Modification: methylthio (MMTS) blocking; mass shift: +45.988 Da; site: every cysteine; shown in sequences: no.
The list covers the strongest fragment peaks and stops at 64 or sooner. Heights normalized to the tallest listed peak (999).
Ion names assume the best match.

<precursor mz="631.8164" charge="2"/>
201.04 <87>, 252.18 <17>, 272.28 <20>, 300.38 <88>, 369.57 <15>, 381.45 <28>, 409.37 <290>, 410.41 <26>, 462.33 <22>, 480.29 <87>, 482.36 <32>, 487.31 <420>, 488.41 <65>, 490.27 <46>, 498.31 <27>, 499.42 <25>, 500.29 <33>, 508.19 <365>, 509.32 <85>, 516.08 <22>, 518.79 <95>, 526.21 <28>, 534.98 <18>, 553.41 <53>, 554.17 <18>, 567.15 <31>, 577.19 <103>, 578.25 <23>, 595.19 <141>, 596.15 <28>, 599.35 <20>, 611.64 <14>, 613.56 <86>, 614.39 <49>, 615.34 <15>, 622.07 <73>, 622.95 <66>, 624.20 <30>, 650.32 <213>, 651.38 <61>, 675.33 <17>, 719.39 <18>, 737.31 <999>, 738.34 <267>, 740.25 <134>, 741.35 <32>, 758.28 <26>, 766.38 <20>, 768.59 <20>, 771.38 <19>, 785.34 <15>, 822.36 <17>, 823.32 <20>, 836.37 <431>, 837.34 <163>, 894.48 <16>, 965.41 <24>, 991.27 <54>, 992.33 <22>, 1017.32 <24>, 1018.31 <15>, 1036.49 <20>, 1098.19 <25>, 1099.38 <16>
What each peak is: y5 at 487.31, y6 +Y at 650.32, y7 +S at 737.31, y8 +V at 836.37, y9 +E at 965.41, y10++ +A at 518.79, b5 at 526.21, b10 at 1017.32, y7-H2O at 719.39, b5-H2O at 508.19, b6-H2O at 595.19, b7-H2O at 758.28, a5 at 498.31, y5 M+1 at 488.41, b5-H2O M+1 at 509.32, b6-H2O M+1 at 596.15, y6 M+1 at 651.38, y7 M+1 at 738.34, y8 M+1 at 837.34, b10 M+1 at 1018.31
Proposed sequence: EPAEVSYPSGVK
Chance of being right: 99%
Modifications: none | Calculated mass: 1261.6190 Da | Mass error: -0.6 ppm | Matched intensity: 65% | Backbone bonds with an ion: 7 of 11 | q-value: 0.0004 | Neutral mass: 1261.618 Da | Residues the ladder does not order: E1-P2, P8-G10, V11-K12

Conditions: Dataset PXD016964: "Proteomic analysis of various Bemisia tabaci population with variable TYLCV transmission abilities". Species: Bemisia tabaci. Sample conditions: material: whole adult insects; medium: cotton seedlings. The proteins had been digested by trypsin. Instrument used: LTQ Orbitrap Velos. Fragments were measured at unit resolution, so match them within 0.5 m/z.